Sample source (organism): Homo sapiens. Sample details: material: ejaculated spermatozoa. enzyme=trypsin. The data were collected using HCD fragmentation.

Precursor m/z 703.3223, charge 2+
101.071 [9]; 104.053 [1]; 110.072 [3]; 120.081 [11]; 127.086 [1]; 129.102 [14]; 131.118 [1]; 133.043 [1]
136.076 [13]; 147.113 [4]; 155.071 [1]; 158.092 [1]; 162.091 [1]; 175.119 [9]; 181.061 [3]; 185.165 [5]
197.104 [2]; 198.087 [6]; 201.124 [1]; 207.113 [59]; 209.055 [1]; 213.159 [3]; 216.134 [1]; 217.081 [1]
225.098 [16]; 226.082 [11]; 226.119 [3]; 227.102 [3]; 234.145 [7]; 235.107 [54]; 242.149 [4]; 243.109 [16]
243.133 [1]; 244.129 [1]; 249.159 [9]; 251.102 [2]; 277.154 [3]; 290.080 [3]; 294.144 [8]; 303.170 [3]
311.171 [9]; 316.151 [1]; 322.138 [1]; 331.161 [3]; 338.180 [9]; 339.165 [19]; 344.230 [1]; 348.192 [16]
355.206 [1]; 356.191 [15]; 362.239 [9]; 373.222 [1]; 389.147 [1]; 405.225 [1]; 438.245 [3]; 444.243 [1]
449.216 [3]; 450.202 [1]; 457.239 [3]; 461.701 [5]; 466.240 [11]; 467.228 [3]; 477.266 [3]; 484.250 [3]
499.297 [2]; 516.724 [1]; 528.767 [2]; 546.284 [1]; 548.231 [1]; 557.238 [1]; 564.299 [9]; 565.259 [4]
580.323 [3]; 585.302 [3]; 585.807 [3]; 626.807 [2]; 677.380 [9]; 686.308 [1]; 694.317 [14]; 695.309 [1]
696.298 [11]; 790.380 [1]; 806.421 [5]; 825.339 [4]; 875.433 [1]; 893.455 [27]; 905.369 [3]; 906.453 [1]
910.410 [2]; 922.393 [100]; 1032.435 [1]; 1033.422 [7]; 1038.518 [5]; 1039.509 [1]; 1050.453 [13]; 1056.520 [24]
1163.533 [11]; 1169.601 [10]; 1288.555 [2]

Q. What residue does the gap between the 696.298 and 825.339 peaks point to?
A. A gap of 129.041 fits glutamate (E), residue mass 129.043.

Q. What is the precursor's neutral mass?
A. 1404.630 Da; that is (m/z − 1.00728) times 2.

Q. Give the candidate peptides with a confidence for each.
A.
* QNLQPEMC[+57.0215]MVR	99%

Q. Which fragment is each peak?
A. {"a1": 101.071, "M immonium": 104.053, "C(cam) immonium": 133.043, "y1-NH3": 158.092, "y1": 175.119, "b2-H2O": 225.098, "b2-NH3": 226.082, "int. QP": 226.119, "int. PE": 227.102, "int. LQ": 242.149, "b2": 243.109, "b3-H2O": 338.180, "b3-NH3": 339.165, "b3": 356.191, "y3": 405.225, "y7++": 461.701, "b4-H2O": 466.240, "b4-NH3": 467.228, "b4": 484.250, "y8-H2O++": 516.724, "y4-NH3": 548.231, "y4": 565.259, "precursor-H2O++": 694.317, "y5": 696.298, "y6": 825.339, "y7-NH3": 905.369, "y7": 922.393, "y8-H2O": 1032.435, "y8-NH3": 1033.422, "y8": 1050.453, "y9": 1163.533}

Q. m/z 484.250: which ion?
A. m/z 484.250 = b4; the first 4 residues (QNLQ), charge 1+.